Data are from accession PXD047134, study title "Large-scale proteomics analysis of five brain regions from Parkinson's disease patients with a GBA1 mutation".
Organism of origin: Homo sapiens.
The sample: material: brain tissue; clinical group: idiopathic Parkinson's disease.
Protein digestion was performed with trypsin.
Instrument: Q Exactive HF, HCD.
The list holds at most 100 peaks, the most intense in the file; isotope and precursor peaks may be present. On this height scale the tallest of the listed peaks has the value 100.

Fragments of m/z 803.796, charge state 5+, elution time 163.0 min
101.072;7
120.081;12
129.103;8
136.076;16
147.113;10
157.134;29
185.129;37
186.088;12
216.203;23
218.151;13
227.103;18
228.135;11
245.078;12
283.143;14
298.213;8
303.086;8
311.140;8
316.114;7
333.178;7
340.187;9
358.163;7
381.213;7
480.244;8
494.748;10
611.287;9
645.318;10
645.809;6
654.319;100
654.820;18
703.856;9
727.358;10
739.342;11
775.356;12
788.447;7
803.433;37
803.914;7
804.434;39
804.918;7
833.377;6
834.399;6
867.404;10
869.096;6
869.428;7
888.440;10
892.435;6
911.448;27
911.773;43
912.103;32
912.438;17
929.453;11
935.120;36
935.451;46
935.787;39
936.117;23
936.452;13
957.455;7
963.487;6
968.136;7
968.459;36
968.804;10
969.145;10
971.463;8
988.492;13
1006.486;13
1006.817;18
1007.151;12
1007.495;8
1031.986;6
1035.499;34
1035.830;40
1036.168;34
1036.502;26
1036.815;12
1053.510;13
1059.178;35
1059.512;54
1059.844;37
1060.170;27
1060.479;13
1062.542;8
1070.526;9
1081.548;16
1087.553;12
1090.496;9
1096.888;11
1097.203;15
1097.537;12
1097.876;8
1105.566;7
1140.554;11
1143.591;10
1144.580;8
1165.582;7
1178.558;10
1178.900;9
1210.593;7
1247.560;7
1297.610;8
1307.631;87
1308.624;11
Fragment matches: immonium Q (101.07), immonium F (120.08), y1-18 (129.10), y1 (147.11), a2 (157.13), b2 (185.13), int(VAG) (228.14), b3 (298.21), int(ADE) (316.11), int(DEL) (358.16), y3 (381.21), b7 (727.36), y7 (833.38), y23(3+) (892.44), y24(3+) (911.45), y25(3+) (935.12), y25(3+) M+1 (935.45), y25(3+) M+2 (935.79), y25(3+) M+3 (936.12), y26(3+) (968.14), y27(3+) (1006.49), y27(3+) M+1 (1006.82), y27(3+) M+2 (1007.15), y17(2+) (1031.99), y28(3+) (1035.50), y28(3+) M+1 (1035.83), y28(3+) M+2 (1036.17), y28(3+) M+3 (1036.50), y29(3+) (1059.18), y29(3+) M+1 (1059.51), y29(3+) M+2 (1059.84), y29(3+) M+3 (1060.17), y30(3+) (1096.89), y11 (1247.56)
Sequences that fit:
1. ALINADELASDVAGAEALLDRHQEHKGEIDAHEDSFK (prob. 0.99)
Modified residues: none | Elemental formula: C171H268N50O62 | Calculated mass: 4013.9355 Da | Intensity explained: 42% | Protein: Spectrin alpha chain, non-erythrocytic 1 (SPTAN1, Q13813) | Protein positions: 382-418 | Observed mass: 4013.944 Da | Residues whose order the peaks leave open: A1-L2, N4-E7, A15-D20, R21-K26, G27-D30, A31-D34, S35-F36